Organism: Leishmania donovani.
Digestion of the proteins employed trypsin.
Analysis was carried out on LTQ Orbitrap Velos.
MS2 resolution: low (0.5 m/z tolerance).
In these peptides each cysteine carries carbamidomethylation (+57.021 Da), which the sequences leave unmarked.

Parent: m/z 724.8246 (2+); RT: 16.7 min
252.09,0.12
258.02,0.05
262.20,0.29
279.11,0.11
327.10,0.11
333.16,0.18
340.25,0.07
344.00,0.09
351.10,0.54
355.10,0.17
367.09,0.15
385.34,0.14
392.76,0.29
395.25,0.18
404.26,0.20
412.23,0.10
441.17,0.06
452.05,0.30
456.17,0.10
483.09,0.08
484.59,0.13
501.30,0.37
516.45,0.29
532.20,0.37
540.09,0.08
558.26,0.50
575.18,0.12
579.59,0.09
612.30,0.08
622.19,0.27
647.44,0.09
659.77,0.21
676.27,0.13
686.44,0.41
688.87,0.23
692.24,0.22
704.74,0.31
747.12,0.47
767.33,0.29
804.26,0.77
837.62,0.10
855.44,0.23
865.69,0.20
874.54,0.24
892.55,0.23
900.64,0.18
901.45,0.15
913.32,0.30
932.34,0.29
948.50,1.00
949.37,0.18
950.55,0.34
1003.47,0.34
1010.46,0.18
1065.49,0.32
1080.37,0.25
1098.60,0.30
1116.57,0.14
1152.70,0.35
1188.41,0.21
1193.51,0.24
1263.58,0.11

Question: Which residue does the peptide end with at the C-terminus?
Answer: Arginine [R].

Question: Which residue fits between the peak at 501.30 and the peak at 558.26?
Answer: They sit 56.96 apart, and that matches glycine (G) (residue mass 57.02).

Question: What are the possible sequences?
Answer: GQDAEGSTGNGAAASR
Confidence in the match: firm

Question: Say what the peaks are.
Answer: {"262.20": "y2", "333.16": "y3", "355.10": "b4-17", "404.26": "y4", "501.30": "b5", "532.20": "y6", "540.09": "b6-18", "558.26": "b6", "804.26": "y9", "948.50": "y11", "949.37": "y11+i", "1116.57": "b13", "1263.58": "y14"}

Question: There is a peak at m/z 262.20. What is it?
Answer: m/z 262.20 is labelled y2, which refers to the last 2 residues (SR), charge 1+.

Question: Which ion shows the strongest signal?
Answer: Assignment for m/z 948.50: y11, i.e. the last 11 residues (GSTGNGAAASR), charge 1+.

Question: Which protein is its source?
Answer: WD domain, G-beta repeat family protein (CGC21_24535, A0A3S5H5M7), residues 182 to 197 (shared; other genes: 2).

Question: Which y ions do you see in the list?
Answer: y2, y3, y4, y6, y9, y11 and y14.